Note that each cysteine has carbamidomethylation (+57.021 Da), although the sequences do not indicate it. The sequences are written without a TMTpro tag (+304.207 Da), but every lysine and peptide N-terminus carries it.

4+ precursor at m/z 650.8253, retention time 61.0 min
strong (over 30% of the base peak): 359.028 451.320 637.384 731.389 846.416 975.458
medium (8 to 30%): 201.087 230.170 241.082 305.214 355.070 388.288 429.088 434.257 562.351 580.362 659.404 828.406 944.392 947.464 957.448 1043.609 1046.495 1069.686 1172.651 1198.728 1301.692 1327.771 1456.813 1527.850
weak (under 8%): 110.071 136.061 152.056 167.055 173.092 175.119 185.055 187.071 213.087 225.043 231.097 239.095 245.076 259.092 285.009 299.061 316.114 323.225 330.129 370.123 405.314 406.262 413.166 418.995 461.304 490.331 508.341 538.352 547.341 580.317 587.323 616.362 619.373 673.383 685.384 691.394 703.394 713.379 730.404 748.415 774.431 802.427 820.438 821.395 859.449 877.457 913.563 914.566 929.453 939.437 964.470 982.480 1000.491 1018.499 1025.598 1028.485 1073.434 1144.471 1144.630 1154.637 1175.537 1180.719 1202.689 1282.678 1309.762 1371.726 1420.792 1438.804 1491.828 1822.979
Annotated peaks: 451.320 -> y(1) +K; 580.362 -> y(2) +E; 637.384 -> y(3) +G; 1069.686 -> y(4) +K; 1198.728 -> y(5) +E; 1327.771 -> y(6) +E; 1456.813 -> y(7) +E; 1527.850 -> y(8) +A; 434.257 -> b(1) +E; 547.341 -> b(2) +I; 944.392 -> b(5) +S(ph)DD; 1073.434 -> b(6) +E; 1144.471 -> b(7) +A; 562.351 -> y(2)-H2O; 619.373 -> y(3)-H2O; 1180.719 -> y(5)-H2O; 1309.762 -> y(6)-H2O; 1438.804 -> y(7)-H2O; 820.438 -> y(9)-NH3(2+); 877.457 -> y(10)-H2O(2+); 616.362 -> b(3)-H3PO4; 731.389 -> b(4)-H3PO4; 846.416 -> b(5)-H3PO4; 975.458 -> b(6)-H3PO4; 1046.495 -> b(7)-H3PO4; 1175.537 -> b(8)-H3PO4; 406.262 -> a(1); 173.092 -> int EA-CO; 187.071 -> int GE; 201.087 -> int EA; 231.097 -> int EE-CO; 241.082 -> int EE-H2O; 245.076 -> int DE; 259.092 -> int EE; 316.114 -> int DEA; 330.129 -> int EAE; 490.331 -> int KG; 673.383 -> int EEK-H2O; 691.394 -> int EEK; 748.415 -> int EEKG; 305.214 -> tag ion
Call: EIS(ph)DDEAEEEKGEK [99%]
Modifications: phosphorylation on S3
Molecular formula: C88[13C]21H178N19[15N]6O44P
Precursor mass error: -0.1 ppm
Intensity explained: 65%
Cleavages seen: 11 of 13
Observed mass: 2599.272 Da

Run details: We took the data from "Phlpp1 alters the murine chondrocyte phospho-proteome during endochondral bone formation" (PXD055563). Organism: Mus musculus. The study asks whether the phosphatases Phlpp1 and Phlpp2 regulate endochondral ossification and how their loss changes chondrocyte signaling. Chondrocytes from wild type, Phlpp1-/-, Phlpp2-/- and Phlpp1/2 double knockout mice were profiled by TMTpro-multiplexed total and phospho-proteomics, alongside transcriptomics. The digestion used trypsin. Instrument: Orbitrap Fusion Lumos.